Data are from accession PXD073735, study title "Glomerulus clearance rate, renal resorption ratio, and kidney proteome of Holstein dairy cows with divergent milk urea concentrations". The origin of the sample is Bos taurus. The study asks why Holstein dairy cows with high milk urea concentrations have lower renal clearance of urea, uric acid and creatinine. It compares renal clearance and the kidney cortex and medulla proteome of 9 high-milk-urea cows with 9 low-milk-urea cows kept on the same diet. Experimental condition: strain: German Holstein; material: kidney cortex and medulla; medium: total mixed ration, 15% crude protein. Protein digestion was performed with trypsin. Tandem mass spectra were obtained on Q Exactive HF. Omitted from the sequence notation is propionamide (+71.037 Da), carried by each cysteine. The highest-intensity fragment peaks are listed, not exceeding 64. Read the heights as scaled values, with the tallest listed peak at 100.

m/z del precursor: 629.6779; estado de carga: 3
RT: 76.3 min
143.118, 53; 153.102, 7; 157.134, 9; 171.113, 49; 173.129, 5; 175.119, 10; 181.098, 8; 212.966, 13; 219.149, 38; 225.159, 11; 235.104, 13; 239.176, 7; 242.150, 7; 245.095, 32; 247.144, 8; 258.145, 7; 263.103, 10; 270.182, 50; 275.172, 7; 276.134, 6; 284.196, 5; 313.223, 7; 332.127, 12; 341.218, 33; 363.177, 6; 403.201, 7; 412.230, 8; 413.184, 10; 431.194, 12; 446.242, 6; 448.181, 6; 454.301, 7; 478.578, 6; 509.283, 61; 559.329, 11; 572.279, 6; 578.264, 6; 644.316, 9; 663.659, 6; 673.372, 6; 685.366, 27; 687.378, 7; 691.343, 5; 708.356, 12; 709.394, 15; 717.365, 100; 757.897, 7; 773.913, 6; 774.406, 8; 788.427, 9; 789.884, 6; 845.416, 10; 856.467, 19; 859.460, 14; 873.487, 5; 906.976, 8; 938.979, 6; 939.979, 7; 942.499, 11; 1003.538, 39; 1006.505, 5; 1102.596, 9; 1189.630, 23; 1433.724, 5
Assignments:
- a2, 143.118
- b2-H2O, 153.102
- b2, 171.113
- internal VF-CO, 219.149
- internal PM(ox), 245.095
- internal VF, 247.144
- y2-NH3, 258.145
- b3, 270.182
- y2, 275.172
- internal LVA, 284.196
- a4, 313.223
- internal PM(ox)S, 332.127
- b4, 341.218
- internal PHQ, 363.177
- y3, 412.230
- internal PM(ox)SV, 431.194
- b5, 454.301
- y4, 509.283
- internal PM(ox)SVF, 578.264
- y12-CH4SO++, 685.366
- y12-H2O++, 708.356
- y6, 709.394
- y12++, 717.365
- y13++, 773.913
- y7, 856.467
- y8, 1003.538
- y9, 1102.596
- y10, 1189.630
- y12, 1433.724
Putative IDs:
1. GLVAIPM(ox)SVFFSLPHQK 0.99
Molecular formula: C89H139N21O22S
Theoretical neutral mass: 1886.0124 Da
Bonds covered: 12 of 16
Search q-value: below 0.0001